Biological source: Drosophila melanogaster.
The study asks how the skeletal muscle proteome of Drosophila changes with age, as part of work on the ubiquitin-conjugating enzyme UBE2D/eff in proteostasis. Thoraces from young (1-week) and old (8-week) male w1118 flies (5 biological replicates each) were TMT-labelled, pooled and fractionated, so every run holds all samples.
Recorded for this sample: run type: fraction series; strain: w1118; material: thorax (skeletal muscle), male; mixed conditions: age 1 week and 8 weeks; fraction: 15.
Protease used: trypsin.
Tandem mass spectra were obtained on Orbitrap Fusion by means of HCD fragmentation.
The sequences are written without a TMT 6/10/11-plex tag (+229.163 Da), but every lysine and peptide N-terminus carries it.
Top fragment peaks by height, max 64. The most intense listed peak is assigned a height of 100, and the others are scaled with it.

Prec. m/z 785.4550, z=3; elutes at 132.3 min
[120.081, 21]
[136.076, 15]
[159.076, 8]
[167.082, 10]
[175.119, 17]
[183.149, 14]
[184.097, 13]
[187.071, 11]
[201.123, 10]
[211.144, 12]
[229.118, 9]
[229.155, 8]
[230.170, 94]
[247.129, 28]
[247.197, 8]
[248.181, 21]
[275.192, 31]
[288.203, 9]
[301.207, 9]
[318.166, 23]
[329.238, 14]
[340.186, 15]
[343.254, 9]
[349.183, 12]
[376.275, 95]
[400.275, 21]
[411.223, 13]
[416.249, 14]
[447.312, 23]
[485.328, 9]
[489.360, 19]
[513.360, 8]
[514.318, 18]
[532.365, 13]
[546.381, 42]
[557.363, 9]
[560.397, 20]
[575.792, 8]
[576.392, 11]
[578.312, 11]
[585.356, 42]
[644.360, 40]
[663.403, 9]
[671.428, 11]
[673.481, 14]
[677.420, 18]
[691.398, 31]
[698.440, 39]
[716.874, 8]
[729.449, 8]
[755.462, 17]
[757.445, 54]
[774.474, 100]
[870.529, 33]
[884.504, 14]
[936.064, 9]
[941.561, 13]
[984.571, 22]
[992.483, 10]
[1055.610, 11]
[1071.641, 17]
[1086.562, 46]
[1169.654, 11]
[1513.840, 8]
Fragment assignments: 376.275 = y1+ +K | 489.360 = y2+ +I | 546.381 = y3+ +G | 677.420 = y4+ +M | 774.474 = y5+ +P | 1071.641 = y8+ +PSL | 416.249 = b1+ +W | 644.360 = b3+ +VE | 757.445 = b4+ +L | 870.529 = b5+ +L | 984.571 = b6+ +N | 1055.610 = b7+ +A | 1169.654 = b8+ +N | 729.449 = a4+ | 230.170 = tag ion
Assignment: WVELLNANNPSLPMGIK (probable)
Modified residues: only the fixed ones | Formula: C102[13C]8H178N24[15N]2O28S | Error: +8.4 ppm | Backbone bonds with an ion: 13 of 16 | Protein's organism: Drosophila melanogaster